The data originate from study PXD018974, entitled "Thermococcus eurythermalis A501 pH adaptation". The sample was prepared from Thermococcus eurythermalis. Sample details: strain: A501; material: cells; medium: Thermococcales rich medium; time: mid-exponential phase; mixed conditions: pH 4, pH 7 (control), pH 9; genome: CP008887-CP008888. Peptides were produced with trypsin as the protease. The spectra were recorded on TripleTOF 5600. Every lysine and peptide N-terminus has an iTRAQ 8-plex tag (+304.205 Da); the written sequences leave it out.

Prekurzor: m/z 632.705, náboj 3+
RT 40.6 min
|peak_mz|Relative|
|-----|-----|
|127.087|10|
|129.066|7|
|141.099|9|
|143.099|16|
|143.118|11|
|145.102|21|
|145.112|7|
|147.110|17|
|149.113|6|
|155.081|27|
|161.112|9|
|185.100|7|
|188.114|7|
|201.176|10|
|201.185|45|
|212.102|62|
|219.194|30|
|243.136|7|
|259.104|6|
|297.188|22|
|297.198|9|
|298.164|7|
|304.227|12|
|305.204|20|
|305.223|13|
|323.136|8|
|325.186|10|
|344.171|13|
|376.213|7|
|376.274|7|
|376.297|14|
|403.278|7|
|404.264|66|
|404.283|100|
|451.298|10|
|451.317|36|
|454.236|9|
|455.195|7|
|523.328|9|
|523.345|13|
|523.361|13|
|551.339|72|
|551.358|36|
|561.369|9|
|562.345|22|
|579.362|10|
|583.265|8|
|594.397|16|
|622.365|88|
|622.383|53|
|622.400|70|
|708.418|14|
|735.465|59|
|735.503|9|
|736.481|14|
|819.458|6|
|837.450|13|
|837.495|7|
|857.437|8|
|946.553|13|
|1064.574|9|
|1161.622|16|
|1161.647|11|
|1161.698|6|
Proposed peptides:
1. VFAIPGGLEEQK, 0.99
Modified residues: only the fixed ones
Chemical formula: C73[13C]14H142N20[15N]2O24
Theoretical neutral mass: 1895.0978 Da
Matched intensity: 40%
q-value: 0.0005
Protein match: Chromosome partitioning protein ParB (TEU_09925, A0A097QVW8)
Position in protein: 148-159
Species: Thermococcus eurythermalis
Precursor neutral mass: 1895.093 Da
Residues the ladder does not order: none
Peak identities: {"y1": 451.317, "y2": 579.362, "y3": 708.418, "y4": 837.450, "y7": 1064.574, "y8": 1161.647, "b1": 404.283, "b2": 551.358, "b3": 622.383, "b4": 735.465, "b7": 946.553, "y2-18": 561.369, "y2-17": 562.345, "y4-18": 819.458, "a1": 376.297, "a2": 523.361, "a3": 594.397, "internal PGG": 212.102, "internal IPGG": 325.186, "internal PGGLEE": 583.265}